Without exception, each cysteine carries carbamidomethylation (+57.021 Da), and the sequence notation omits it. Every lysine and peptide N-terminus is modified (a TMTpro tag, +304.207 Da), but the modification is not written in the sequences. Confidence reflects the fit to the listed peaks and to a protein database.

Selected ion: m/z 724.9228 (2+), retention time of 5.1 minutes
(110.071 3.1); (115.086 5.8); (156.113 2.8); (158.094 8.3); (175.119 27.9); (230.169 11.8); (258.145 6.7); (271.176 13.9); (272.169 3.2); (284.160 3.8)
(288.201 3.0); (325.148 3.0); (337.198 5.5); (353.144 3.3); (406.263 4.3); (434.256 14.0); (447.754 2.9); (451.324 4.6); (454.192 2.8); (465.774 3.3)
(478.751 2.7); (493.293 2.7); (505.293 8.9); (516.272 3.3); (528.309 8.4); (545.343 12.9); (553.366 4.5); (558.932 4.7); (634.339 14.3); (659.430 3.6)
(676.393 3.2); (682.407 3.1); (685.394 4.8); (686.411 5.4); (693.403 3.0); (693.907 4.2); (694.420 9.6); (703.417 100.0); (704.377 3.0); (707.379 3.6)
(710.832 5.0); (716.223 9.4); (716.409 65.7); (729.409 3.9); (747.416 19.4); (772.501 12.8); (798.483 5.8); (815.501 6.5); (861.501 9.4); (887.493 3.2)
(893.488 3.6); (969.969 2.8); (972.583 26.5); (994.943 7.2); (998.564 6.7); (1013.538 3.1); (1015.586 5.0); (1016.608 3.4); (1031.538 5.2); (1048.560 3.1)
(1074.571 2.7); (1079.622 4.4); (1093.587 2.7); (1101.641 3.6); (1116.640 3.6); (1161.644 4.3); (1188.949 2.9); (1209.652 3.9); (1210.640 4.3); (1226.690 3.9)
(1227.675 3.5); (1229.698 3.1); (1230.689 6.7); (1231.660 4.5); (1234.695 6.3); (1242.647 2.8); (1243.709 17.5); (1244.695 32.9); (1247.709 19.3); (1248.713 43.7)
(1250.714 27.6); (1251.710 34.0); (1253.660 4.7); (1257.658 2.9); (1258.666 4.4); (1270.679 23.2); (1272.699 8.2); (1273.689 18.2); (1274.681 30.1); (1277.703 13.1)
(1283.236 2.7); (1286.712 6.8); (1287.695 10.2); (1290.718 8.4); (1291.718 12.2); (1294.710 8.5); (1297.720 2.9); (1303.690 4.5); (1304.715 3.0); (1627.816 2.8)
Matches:
- EAELR[+0.9840]SGIIR, 90%
Chemical formula: C56[13C]7H110N16[15N]2O20
Precursor mass error: -0.6 ppm
Intensity explained: 27%
Backbone bonds with an ion: 8 of 9
Neutral mass: 1447.831 Da
Order taken from the database: S6-G7
Ions assigned: y1-NH3 at 158.09, y1 at 175.12, internal-SGI at 258.15, y2-NH3 at 271.18, y2 at 288.20, a1 at 406.26, b1 at 434.26, b2 at 505.29, b7-NH3^2 at 516.27, y5-NH3 at 528.31, y5 at 545.34, b3 at 634.34, y6-NH3 at 685.39, precursor-NH3^2 at 716.41, b4-H2O at 729.41, b4 at 747.42, y7-NH3 at 798.48, y7 at 815.50, b5-NH3 at 887.49, y9-NH3 at 998.56, y9 at 1015.59, b7-NH3 at 1031.54, b7 at 1048.56, b8 at 1161.64

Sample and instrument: The sample was obtained from Homo sapiens. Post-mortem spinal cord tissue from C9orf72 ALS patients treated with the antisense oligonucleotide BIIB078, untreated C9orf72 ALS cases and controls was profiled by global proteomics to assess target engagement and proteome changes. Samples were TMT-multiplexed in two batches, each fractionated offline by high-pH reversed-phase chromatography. Sample details: run type: fraction series; material: spinal cord tissue; extract: high-pH reversed-phase peptide fraction; fraction: 56. The peptides come from proteins digested with trypsin. Spectra were acquired by HCD fragmentation; the instrument was Orbitrap Astral.